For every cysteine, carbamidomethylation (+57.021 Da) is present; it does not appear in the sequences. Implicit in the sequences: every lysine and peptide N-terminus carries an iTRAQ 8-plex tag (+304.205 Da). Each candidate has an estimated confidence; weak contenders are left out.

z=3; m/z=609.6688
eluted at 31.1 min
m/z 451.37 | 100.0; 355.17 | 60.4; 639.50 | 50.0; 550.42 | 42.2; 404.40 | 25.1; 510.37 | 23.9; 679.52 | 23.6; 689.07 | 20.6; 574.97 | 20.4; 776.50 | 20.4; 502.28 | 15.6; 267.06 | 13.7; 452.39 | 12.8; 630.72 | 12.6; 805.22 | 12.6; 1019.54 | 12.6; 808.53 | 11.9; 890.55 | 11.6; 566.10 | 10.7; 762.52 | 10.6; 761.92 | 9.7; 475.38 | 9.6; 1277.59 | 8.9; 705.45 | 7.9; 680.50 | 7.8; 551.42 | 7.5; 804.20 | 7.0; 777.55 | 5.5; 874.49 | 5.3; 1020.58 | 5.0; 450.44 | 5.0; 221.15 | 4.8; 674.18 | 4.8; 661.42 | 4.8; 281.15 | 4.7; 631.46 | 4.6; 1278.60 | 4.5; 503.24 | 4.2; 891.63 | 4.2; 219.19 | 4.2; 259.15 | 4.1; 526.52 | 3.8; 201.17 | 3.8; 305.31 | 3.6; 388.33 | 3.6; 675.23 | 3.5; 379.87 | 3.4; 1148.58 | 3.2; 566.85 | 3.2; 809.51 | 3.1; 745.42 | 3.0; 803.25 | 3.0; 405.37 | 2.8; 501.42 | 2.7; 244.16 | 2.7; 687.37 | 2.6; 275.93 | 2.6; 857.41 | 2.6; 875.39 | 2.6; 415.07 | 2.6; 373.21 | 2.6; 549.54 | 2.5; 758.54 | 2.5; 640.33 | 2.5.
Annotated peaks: y2^2 275.93; b5-18^2 379.87; b1 404.40; b1 iso1 405.37; y1 451.37; y1 iso1 452.39; b2 475.38; b7-18^2 501.42; b7^2 510.37; y6^2 526.52; y2 550.42; y2 iso1 551.42; b8-18^2 566.10; b8^2 574.97; b9^2 639.50; y3-18 661.42; y3 679.52; y3 iso1 680.50; b4-18 687.37; b10^2 689.07; b4 705.45; b5-18 758.54; b5 776.50; b5 iso1 777.55; y4 808.53; y4 iso1 809.51; b6 890.55; b6 iso1 891.63; b7 1019.54; b7 iso1 1020.58; b8 1148.58; b9 1277.59; b9 iso1 1278.60
What it could be:
1) VAETANEEEVK - 0.99
Modifications: only the fixed ones
Molecular formula: C64[13C]14H131N19[15N]2O28
Precursor error: -2.0 ppm
Matched intensity: 68%
Bond coverage: 9 of 10
Protein match: ATP-binding cassette sub-family E member 1 (Abce1, A6IYH8)
Protein positions: 333-343
Neutral mass: 1825.985 Da
Order not fixed by the main ion series: E3-T4

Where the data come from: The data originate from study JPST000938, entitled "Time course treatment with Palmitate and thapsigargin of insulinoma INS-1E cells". Organism(s): Rattus rattus. Proteins were digested with trypsin. Spectra were recorded on LTQ Orbitrap Velos using CID fragmentation. Low-resolution MS/MS; allow 0.5 m/z on fragment masses.